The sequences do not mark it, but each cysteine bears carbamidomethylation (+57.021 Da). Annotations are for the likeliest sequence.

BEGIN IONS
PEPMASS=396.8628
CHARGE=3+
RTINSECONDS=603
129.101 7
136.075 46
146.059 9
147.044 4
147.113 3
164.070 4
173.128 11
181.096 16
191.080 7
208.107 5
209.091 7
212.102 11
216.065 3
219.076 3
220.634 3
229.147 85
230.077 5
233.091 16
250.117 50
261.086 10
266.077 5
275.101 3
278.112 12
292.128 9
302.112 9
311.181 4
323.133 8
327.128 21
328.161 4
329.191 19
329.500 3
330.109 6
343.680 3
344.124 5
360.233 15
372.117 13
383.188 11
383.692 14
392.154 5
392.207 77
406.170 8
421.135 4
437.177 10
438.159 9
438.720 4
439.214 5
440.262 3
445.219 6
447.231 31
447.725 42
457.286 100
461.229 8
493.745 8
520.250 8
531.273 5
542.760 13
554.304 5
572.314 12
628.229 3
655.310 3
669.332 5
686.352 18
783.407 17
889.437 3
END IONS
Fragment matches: y1 147.11, y3 360.23, y4 457.29, y4^2 229.15, y5 572.31, y6 686.35, y6^2 343.68, y7 783.41, y7^2 392.21, b2 278.11, b3 406.17, y1-18 129.10, y4-17 440.26, y4-17^2 220.63, y5-18 554.30, y6-17 669.33, y7-17^2 383.69, y8-18^2 447.23, y8-17^2 447.73, b2-17 261.09, a2 250.12, internal PN 212.10, internal ND 230.08, internal YQ 292.13, internal PGR 311.18, internal PND 327.13, imm(Y) 136.08
Match: NYQPNDPGRK (confidence 99%)
Chemical formula: C50H77N17O17 | Precursor error: -1.5 ppm | Cleavages seen: 7 of 9 | Protein match: Dynamin (dyn-1, P39055) | Location: 318-327 | Observed mass: 1187.567 Da

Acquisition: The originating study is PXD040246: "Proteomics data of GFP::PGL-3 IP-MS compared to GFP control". Taxon: Caenorhabditis elegans. Conditions of this sample: material: embryos; treatment: heat stress (26 °C); extract: GFP-Trap immunoprecipitation. Proteins were digested with trypsin. MS2 spectra: HCD, acquired on Orbitrap Exploris 480.